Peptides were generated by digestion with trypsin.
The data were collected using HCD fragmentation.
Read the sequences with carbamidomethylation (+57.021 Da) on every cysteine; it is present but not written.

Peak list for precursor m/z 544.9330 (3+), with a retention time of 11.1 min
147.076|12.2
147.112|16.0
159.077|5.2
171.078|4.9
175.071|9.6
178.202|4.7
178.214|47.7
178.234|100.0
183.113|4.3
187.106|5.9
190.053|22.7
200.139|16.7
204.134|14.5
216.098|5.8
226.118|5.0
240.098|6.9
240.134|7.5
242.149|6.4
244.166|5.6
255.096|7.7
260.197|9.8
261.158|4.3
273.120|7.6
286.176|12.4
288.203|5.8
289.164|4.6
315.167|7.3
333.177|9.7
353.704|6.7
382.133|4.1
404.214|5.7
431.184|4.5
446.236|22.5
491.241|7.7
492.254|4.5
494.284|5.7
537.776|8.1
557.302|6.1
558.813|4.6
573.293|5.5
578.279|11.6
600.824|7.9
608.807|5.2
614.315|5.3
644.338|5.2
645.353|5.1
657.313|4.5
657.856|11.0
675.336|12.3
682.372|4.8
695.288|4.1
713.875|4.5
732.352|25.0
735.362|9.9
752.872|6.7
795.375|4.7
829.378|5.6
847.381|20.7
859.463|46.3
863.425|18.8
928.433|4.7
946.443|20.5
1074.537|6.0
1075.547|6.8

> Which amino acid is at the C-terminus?
The residue is lysine (K).

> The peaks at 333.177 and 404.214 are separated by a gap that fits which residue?
It works out to 71.037, which fits alanine (A) (residue mass 71.037).

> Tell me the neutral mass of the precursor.
The value is 1631.777 Da, the product of (m/z − 1.00728) and 3.

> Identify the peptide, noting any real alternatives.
{"GASSNAAKVDGPSSAEGK": "99%"}

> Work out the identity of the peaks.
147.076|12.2 none
147.112|16.0 y(1)
159.077|5.2 none
171.078|4.9 none
175.071|9.6 none
178.202|4.7 none
178.214|47.7 none
178.234|100.0 none
183.113|4.3 none
187.106|5.9 y(2)-NH3
190.053|22.7 none
200.139|16.7 none
204.134|14.5 y(2)
216.098|5.8 b(3)
226.118|5.0 none
240.098|6.9 none
240.134|7.5 none
242.149|6.4 none
244.166|5.6 none
255.096|7.7 none
260.197|9.8 none
261.158|4.3 none
273.120|7.6 internal SNA
286.176|12.4 none
288.203|5.8 none
289.164|4.6 none
315.167|7.3 y(3)-H2O
333.177|9.7 y(3)
353.704|6.7 none
382.133|4.1 none
404.214|5.7 y(4)
431.184|4.5 none
446.236|22.5 none
491.241|7.7 y(5)
492.254|4.5 none
494.284|5.7 none
537.776|8.1 y(11) 2+
557.302|6.1 none
558.813|4.6 none
573.293|5.5 y(12) 2+
578.279|11.6 y(6)
600.824|7.9 none
608.807|5.2 y(13) 2+
614.315|5.3 none
644.338|5.2 none
645.353|5.1 none
657.313|4.5 y(7)-H2O
657.856|11.0 none
675.336|12.3 y(7)
682.372|4.8 none
695.288|4.1 none
713.875|4.5 none
732.352|25.0 y(8)
735.362|9.9 none
752.872|6.7 y(16) 2+
795.375|4.7 none
829.378|5.6 y(9)-H2O
847.381|20.7 y(9)
859.463|46.3 none
863.425|18.8 none
928.433|4.7 y(10)-H2O
946.443|20.5 y(10)
1074.537|6.0 y(11)
1075.547|6.8 y(11) isotope

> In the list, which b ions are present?
b3.

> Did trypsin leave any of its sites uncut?
The chain stayed uncut after K8, which makes 1.

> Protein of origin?
Biotin carboxyl carrier protein of acetyl-CoA carboxylase 1, chloroplastic (BCCP1, Q42533), residues 70 to 87 (other genes whose proteins hold it: 2).

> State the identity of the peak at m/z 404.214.
m/z: 404.214 | Ion: y(4) | Description: the last 4 residues (AEGK), charge 1+